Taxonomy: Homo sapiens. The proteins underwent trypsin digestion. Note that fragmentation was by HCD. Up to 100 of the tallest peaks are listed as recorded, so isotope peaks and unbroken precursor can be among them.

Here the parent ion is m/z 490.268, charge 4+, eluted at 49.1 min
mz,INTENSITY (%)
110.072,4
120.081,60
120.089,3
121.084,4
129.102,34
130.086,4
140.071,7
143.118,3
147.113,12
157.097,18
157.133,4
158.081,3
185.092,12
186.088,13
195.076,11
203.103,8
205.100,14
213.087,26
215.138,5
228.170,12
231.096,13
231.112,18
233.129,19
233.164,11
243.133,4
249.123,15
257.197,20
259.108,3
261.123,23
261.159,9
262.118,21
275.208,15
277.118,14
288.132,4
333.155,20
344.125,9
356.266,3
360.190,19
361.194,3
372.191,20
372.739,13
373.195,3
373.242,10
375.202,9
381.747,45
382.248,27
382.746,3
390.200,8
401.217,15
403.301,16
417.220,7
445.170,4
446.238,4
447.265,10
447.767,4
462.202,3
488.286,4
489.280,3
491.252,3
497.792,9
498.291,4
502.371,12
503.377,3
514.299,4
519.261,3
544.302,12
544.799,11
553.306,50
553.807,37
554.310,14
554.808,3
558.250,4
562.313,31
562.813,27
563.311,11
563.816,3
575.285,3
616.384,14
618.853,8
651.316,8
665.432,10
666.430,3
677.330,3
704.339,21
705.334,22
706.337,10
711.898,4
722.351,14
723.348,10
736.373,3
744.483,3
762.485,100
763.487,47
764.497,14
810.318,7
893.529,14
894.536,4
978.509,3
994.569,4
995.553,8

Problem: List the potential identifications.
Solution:
#1 EFLFNAIETMPYVKKK: 99%

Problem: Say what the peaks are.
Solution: 762.485 [y6] | 120.081 [imm F] | 553.306 [y9-H2O++] | 763.487 [y6 M+1] | 381.747 [y6++] | 553.807 [y9-H2O++ M+1] | 129.102 [y1-H2O] | 562.313 [y9++] | 562.813 [y9++ M+1] | 382.248 [y6++ M+1] | 213.087 [ET-H2O internal] | 261.123 [PY internal] | 705.334 [b6-NH3] | 704.339 [b6-H2O] | 262.118 [FN internal] | 372.191 [b3-H2O] | 257.197 [y2-H2O] | 333.155 [FNA internal] | 233.129 [PY-CO internal] | 360.190 [PYV internal] | 403.301 [y3] | 275.208 [y2] | 249.123 [a2] | 764.497 [y6 M+2] | 554.310 [y9-H2O++ M+2] | 277.118 [b2] | 722.351 [b6] | 893.529 [y7] | 616.384 [PYVKK internal] | 231.096 [ET internal] | 186.088 [NA internal] | 228.170 [VK internal] | 502.371 [y4] | 147.113 [y1] | 563.311 [y9++ M+2] | 233.164 [FL-CO internal] | 665.432 [y5] | 447.265 [y7++] | 706.337 [b6-NH3 M+1] | 723.348 [b6 M+1] | 375.202 [LFN internal] | 497.792 [y8++] | 261.159 [FL internal] | 203.103 [ET-CO internal] | 651.316 [b5] | 390.200 [b3] | 618.853 [y10++] | 215.138 [IE-CO internal] | 488.286 [PYVK internal] | 130.086 [y1-NH3] | 894.536 [y7 M+1] | 994.569 [y8] | 447.767 [y7++ M+1] | 446.238 [LFNA internal] | 121.084 [imm F M+1] | 243.133 [IE internal] | 498.291 [y8++ M+1] | 259.108 [b2-H2O] | 554.808 [y9-H2O++ M+3] | 666.430 [y5 M+1] | 361.194 [PYV internal M+1] | 519.261 [b4-H2O] | 373.195 [b3-H2O M+1] | 503.377 [y4 M+1] | 356.266 [VKK internal] | 563.816 [y9++ M+3] | 382.746 [y6++ M+2]

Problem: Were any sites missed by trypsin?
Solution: missed=2; after K14 and K15.